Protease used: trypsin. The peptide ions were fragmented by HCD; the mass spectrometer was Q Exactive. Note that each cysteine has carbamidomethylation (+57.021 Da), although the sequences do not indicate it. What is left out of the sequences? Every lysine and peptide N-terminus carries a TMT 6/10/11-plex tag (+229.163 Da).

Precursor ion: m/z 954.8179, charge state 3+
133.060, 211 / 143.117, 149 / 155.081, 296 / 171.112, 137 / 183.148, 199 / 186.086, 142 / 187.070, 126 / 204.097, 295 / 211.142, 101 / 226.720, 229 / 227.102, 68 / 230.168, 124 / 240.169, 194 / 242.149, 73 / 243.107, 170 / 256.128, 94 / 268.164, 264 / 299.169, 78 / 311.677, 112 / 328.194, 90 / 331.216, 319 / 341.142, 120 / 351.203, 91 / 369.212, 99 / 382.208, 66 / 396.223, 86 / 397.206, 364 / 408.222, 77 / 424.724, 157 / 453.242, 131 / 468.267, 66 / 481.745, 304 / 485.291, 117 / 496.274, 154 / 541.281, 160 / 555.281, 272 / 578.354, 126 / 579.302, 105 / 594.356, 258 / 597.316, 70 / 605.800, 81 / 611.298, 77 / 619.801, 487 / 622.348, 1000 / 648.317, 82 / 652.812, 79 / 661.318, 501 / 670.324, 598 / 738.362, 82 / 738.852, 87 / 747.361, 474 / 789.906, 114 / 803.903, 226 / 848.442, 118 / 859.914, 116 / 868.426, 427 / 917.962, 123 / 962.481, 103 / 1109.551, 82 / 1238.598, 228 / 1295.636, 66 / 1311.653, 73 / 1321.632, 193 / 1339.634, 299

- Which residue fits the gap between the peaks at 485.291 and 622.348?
  The residue mass of histidine (H) is 137.059, which matches the gap of 137.057.

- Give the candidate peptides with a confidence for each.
  TPGHPENFETPGIEVTTGPLGQGIAN
Posterior probability: 99%
Next best: none close

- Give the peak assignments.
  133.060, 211 [y1] / 143.117, 149 [internal-GI-CO] / 155.081, 296 [internal-PG] / 171.112, 137 [internal-GI] / 183.148, 199 [internal-PL-CO] / 186.086, 142 [y2-H2O] / 187.070, 126 [y2-NH3] / 204.097, 295 [y2] / 211.142, 101 [internal-PL] / 226.720, 229 [none] / 227.102, 68 [internal-PE] / 230.168, 124 [cleaved tag] / 240.169, 194 [none] / 242.149, 73 [internal-GIA] / 243.107, 170 [internal-GQG] / 256.128, 94 [internal-TPG] / 268.164, 264 [internal-PGI] / 299.169, 78 [y3-H2O] / 311.677, 112 [b4 2+] / 328.194, 90 [none] / 331.216, 319 [b1] / 341.142, 120 [internal-PEN] / 351.203, 91 [b5-H2O 2+] / 369.212, 99 [internal-TPGI] / 382.208, 66 [none] / 396.223, 86 [internal-PLGQ] / 397.206, 364 [internal-PGIE] / 408.222, 77 [none] / 424.724, 157 [b6 2+] / 453.242, 131 [internal-PLGQG] / 468.267, 66 [none] / 481.745, 304 [b7 2+] / 485.291, 117 [b3] / 496.274, 154 [internal-PGIEV] / 541.281, 160 [none] / 555.281, 272 [b8 2+] / 578.354, 126 [none] / 579.302, 105 [none] / 594.356, 258 [a4] / 597.316, 70 [internal-PGIEVT] / 605.800, 81 [none] / 611.298, 77 [none] / 619.801, 487 [b9 2+] / 622.348, 1000 [b4] / 648.317, 82 [none] / 652.812, 79 [none] / 661.318, 501 [b10-H2O 2+] / 670.324, 598 [b10 2+] / 738.362, 82 [b12-H2O 2+] / 738.852, 87 [b12-NH3 2+] / 747.361, 474 [b12 2+] / 789.906, 114 [none] / 803.903, 226 [b13 2+] / 848.442, 118 [b6] / 859.914, 116 [b14-NH3 2+] / 868.426, 427 [b14 2+] / 917.962, 123 [b15 2+] / 962.481, 103 [b7] / 1109.551, 82 [b8] / 1238.598, 228 [b9] / 1295.636, 66 [none] / 1311.653, 73 [a10] / 1321.632, 193 [b10-H2O] / 1339.634, 299 [b10]

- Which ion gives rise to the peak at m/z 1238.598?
  At m/z 1238.598: b9, corresponding to the first 9 residues (TPGHPENFE), charge 1+.

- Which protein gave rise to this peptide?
  Transketolase-1, chloroplastic (TKL-1, Q8RWV0), residues 175 to 200 (not unique: other genes encoding it, 1).

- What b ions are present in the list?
  b1, b3, b4, b6, b7, b8, b9, b10, b12, b13, b14 and b15.